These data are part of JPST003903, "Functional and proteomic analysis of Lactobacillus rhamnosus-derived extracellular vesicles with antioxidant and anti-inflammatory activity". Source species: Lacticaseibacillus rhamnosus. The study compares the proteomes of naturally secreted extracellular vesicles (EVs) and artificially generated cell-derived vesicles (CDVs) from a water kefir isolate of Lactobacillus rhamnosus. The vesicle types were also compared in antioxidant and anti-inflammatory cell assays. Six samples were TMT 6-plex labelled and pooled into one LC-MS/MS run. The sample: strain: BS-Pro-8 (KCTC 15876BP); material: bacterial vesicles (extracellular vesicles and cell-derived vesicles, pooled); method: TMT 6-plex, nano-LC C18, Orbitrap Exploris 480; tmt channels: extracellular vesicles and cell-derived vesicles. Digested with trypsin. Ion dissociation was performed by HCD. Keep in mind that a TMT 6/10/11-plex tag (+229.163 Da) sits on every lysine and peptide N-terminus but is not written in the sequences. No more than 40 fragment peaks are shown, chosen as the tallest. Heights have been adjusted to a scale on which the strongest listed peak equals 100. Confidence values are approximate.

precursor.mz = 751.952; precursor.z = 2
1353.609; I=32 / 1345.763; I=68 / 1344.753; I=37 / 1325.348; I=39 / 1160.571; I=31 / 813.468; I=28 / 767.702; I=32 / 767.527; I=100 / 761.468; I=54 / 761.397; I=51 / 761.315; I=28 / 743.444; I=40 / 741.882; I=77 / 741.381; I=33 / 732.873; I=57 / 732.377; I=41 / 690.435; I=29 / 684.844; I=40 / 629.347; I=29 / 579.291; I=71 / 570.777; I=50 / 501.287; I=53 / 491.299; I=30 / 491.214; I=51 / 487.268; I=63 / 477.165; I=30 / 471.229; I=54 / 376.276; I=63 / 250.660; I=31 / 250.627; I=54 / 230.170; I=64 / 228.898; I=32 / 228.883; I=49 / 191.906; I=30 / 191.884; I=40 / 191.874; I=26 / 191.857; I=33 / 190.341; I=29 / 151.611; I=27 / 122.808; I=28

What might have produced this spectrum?
GVDQLANTVK
Probability correct: 99%

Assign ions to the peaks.
376.276 → y1
690.435 → y4
761.468 → y5
501.287 → b3
629.347 → b4
813.468 → b6
743.444 → p-NH3++
230.170 → cleaved tag

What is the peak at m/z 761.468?
m/z 761.468 = y5; the last 5 residues (ANTVK), charge 1+.

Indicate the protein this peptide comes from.
Chaperonin GroEL (groL, A0AAP8J127), residues 18 to 27.

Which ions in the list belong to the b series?
b3, b4 and b6.